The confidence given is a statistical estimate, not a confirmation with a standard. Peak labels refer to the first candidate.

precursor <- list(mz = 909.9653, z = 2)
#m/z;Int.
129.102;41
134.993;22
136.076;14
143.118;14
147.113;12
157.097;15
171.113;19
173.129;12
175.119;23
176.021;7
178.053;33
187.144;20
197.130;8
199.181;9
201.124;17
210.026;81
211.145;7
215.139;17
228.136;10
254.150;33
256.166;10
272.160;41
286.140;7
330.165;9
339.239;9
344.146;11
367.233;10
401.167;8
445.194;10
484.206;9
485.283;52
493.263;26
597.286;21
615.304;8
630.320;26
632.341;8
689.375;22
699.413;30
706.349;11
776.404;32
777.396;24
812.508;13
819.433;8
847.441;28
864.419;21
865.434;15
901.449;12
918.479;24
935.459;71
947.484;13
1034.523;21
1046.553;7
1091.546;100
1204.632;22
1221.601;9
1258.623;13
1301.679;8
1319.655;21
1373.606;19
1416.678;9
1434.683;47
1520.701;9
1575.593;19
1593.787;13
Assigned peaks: {"129.102": "y1-H2O", "143.118": "a2", "147.113": "y1", "157.097": "internal GV", "171.113": "b2", "187.144": "internal LT-CO", "197.130": "internal LT-H2O", "215.139": "internal LT", "228.136": "internal GVA", "254.150": "b3-H2O", "272.160": "b3", "286.140": "internal DLG", "330.165": "internal TID", "344.146": "internal IDD", "367.233": "b4-H2O", "401.167": "internal DDLG", "445.194": "internal TIDD", "493.263": "y5", "597.286": "b6-H2O", "615.304": "b6", "630.320": "y6", "777.396": "y7", "864.419": "y8", "901.449": "precursor-NH3^2", "935.459": "y9", "1034.523": "y10", "1091.546": "y11", "1204.632": "y12", "1319.655": "y13", "1416.678": "y14-H2O", "1434.683": "y14"}
Assignment: GLTIDDLGVASFHGTSTK [99%]
PTMs: none
Calculated mass: 1817.9159 Da
Error: +0.1 ppm
Intensity explained: 54%
Backbone bonds with an ion: 13 of 17
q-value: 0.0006
Species: Saccharomyces cerevisiae
Specificity: one end was not made by the enzyme
Order not fixed by the main ion series: G1-L2, G14-T17

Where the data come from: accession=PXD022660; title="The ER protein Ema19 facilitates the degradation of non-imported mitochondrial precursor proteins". Species listed for the study: Chlamydomonas reinhardtii and Saccharomyces cerevisiae. Digested with trypsin. MS used: Q Exactive HF. Charge deconvolution was applied to those fragments whose charge was readable.